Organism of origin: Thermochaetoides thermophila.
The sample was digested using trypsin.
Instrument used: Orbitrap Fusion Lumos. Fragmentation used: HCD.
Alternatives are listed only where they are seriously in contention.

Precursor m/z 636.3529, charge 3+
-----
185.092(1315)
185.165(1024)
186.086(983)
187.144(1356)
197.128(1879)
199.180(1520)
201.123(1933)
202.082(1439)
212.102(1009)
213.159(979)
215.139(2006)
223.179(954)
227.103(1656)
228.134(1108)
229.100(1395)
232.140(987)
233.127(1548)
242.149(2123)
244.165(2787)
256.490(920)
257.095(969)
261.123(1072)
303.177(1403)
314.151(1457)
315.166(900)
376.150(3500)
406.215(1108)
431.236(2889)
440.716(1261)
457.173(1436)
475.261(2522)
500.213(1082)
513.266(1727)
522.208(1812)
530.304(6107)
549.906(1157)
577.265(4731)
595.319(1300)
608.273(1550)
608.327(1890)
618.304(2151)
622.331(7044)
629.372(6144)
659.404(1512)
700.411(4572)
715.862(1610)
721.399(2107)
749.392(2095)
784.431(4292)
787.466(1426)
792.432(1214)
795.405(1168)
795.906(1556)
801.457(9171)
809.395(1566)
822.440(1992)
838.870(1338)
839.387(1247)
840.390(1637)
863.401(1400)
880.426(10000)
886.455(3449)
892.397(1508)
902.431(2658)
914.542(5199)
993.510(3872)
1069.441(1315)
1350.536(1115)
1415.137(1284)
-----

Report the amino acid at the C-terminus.
R = arginine.

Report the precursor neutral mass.
1906.037 Da, calculated as (m/z − 1.00728) × 3.

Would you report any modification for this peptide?
No, there is none to report.

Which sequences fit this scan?
NSLVGHSNAILTAVVQGAR, near certain, 99%

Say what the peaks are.
y(3) (303.177), y(4) (431.236), y(5) (530.304), y(6) (629.372), y(7) (700.411), y(8) (801.457), y(9) (914.542), b(2) (202.082), b(3) (315.166), b(8) (809.395), b(9) (880.426), b(9)²⁺ (440.716), b(10) (993.510), y(8)-NH3 (784.431), b(9)-NH3 (863.401), b(12)-H2O²⁺ (595.319), b(17)-H2O²⁺ (822.440), int LV-CO (185.165), int NA (186.086), int LT-CO (187.144), int LT-H2O (197.128), int SL (201.123), int LV (213.159), int LT (215.139), int VQ (228.134)

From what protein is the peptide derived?
Importin-95 (CTHT_0012280, G0S143, Chaetomium thermophilum), residues 171 to 189.

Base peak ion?
The m/z 880.426 peak is b(9), meaning the first 9 residues (NSLVGHSNA), charge 1+.

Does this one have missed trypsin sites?
Missed sites: 0.

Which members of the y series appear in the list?
y3, y4, y5, y6, y7, y8 and y9.